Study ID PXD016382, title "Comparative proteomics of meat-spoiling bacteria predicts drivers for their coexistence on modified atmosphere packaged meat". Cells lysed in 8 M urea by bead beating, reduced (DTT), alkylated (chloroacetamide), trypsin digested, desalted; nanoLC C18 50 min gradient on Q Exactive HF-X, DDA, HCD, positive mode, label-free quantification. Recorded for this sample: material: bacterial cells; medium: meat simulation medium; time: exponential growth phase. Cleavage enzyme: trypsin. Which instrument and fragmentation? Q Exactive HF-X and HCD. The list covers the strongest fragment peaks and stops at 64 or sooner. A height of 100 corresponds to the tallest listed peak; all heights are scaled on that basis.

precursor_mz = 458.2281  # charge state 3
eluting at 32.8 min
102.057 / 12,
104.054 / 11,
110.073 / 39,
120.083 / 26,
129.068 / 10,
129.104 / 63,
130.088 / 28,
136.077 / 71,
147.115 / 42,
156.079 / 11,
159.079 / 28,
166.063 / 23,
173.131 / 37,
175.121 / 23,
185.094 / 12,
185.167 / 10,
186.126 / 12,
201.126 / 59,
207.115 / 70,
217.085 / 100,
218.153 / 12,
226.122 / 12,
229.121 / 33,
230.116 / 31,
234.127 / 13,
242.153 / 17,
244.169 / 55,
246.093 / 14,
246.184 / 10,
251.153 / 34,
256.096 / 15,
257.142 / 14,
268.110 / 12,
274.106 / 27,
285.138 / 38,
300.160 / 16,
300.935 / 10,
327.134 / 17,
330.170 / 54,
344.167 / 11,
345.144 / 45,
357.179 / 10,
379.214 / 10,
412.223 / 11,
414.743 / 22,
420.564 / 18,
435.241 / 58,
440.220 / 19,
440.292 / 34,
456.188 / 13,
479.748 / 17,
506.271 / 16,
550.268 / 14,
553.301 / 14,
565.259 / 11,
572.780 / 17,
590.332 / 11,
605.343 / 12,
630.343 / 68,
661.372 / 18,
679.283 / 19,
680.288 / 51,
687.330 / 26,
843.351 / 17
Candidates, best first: {"VEADGTIHDPYR": 0.99}
Mods: none | Chemical formula: C59H89N17O21 | Precursor mass error: +15.0 ppm | Share of listed intensity explained: 29% | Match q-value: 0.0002 | From protein: 6-phospho-beta-glucosidase (KII88_03065, A0AB35FY45) | Neutral mass: 1371.662 Da
Annotated peaks:
ion	m/z
immonium E	102.057
immonium H	110.073
immonium Y	136.077
y1	175.121
a2	201.126
b2	229.121
DGT-H2O internal	256.096
DGT internal	274.106
b3	300.160
y5++	344.167
ADGT internal	345.144
y3	435.241
y8++	479.748
y4	550.268
y10++	572.780
y5	687.330